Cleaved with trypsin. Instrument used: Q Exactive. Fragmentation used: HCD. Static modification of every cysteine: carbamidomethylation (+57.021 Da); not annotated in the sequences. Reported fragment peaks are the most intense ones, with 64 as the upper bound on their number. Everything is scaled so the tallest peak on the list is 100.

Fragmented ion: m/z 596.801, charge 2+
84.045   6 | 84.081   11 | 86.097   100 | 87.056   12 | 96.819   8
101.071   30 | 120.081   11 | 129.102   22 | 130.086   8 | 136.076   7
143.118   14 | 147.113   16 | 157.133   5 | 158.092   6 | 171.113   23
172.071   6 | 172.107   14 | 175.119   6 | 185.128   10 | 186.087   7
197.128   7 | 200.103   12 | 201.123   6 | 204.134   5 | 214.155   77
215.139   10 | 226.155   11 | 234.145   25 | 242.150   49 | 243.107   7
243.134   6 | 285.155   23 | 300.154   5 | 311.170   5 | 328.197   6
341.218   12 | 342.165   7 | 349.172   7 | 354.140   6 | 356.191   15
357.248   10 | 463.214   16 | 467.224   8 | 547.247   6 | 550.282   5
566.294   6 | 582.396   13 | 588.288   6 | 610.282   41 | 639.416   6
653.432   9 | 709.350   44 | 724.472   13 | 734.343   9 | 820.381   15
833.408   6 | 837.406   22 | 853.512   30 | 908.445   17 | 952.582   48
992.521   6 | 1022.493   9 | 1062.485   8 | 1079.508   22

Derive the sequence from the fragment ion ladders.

Converting the precursor at m/z 596.801 (2+) to neutral mass gives 1191.587 Da.

Reading from the C-terminal end, the y series starts at water plus a proton (19.018):
y1 147.113: +128.095 = K
y2 234.145: +87.032 = S
y3 349.172: +115.027 = D
y4 463.214: +114.042 = N
y5 610.282: +147.068 = F
y6 709.350: +99.068 = V
y7 837.406: +128.056 = Q
y8 908.445: +71.039 = A
y9 1022.493: +114.048 = N
y10 1079.508: +57.015 = G
Last y ion to MH+: 113.09 = L/I

b series, read from the N-terminus, beginning at a proton (1.007):
b2 171.113: +170.106 = a gap (could be A + V, or G + L/I, in either order)
b3 285.155: +114.042 = N
b4 356.191: +71.036 = A

Matched to IGNAQVFNDSK, 1191.588 Da calc. Note that the steps do not separate L from I.

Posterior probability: 0.99
Explained peaks: 147.11 y1+; 234.15 y2+; 349.17 y3+; 463.21 y4+; 610.28 y5+; 709.35 y6+; 837.41 y7+; 908.45 y8+; 1022.49 y9+; 1079.51 y10+; 171.11 b2+; 285.16 b3+; 356.19 b4+; 129.10 y1-H2O+; 130.09 y1-NH3+; 820.38 y7-NH3+; 1062.49 y10-NH3+; 467.22 b5-NH3+; 566.29 b6-NH3+; 143.12 a2+; 328.20 a4+; 588.29 p-NH3++; 158.09 internal-NA-CO; 172.07 internal-GN; 172.11 internal-AQ-CO; 186.09 internal-NA; 200.10 internal-AQ; 243.11 internal-GNA; 84.05 immonium Q-NH3; 84.08 immonium K-NH3; 86.10 immonium L/I; 87.06 immonium N; 101.07 immonium Q; 120.08 immonium F